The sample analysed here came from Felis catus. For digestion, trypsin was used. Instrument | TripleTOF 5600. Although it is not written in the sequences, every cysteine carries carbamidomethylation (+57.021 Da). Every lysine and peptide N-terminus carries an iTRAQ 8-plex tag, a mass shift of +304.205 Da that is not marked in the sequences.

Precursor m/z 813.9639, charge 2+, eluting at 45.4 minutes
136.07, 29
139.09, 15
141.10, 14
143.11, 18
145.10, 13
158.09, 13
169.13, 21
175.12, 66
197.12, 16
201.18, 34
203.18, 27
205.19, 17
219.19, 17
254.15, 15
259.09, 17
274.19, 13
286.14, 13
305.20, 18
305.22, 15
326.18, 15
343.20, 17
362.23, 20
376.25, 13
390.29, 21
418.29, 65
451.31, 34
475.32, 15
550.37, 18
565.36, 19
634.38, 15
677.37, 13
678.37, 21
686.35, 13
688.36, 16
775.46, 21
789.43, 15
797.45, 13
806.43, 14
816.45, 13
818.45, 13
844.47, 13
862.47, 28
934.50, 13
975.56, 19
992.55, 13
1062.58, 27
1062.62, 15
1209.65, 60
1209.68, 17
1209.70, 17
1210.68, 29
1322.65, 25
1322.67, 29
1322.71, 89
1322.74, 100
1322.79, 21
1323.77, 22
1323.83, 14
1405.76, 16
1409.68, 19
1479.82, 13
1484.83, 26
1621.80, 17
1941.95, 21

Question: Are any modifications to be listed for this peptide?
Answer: No, none.

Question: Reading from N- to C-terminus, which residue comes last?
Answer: That is arginine (R).

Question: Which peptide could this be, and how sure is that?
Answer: IFSLSGTLETVR (0.90)

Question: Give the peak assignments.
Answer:
m/z 175.12: y1
m/z 274.19: y2
m/z 418.29: b1
m/z 565.36: b2
m/z 634.38: b3-H2O
m/z 844.47: y8-H2O
m/z 862.47: y8
m/z 975.56: y9
m/z 992.55: b7-H2O
m/z 1062.58: y10
m/z 1209.65: y11

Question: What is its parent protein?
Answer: ApaG domain-containing protein (POLDIP2, A0ABI8A3A0), residues 357 to 368.

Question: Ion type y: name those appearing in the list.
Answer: y1, y2, y8, y9, y10 and y11.

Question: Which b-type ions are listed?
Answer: b1 and b2.

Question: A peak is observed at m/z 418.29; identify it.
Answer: The peak at m/z 418.29 is assigned to b1, which represents the first residue (I), charge 1+.